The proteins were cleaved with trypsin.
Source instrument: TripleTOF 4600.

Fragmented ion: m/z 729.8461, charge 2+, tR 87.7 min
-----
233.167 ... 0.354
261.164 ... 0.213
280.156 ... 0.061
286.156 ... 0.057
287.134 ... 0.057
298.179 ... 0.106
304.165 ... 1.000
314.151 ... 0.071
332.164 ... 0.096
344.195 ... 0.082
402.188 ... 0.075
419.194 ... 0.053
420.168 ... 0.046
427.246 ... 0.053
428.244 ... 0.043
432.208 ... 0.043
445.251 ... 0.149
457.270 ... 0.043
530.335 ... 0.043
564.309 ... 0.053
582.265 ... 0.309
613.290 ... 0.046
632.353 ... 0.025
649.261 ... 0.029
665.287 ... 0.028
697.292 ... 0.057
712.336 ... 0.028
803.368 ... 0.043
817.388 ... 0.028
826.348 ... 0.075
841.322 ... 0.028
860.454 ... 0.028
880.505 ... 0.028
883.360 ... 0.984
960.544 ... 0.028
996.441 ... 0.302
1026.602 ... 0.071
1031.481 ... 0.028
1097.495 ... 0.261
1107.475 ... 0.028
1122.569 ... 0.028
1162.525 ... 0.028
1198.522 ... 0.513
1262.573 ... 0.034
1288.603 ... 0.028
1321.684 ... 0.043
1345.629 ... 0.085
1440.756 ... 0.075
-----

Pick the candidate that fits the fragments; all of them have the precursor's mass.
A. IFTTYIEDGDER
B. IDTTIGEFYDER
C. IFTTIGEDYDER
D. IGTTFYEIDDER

Answer: C (IFTTIGEDYDER). How many b and y ions match? 6 for A, 2 for B, 8 for C and 2 for D.

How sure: firm, 99%
Marked peaks:
y2 304.165
y7 883.360
y10 1198.522
a2 233.167
y4 582.265
y8 996.441
y9 1097.495
b2 261.164
b4-H2O 445.251
y11 1345.629
b3-H2O 344.195
y6 826.348
y2-H2O 286.156
y2-NH3 287.134
y5 697.292
y3 419.194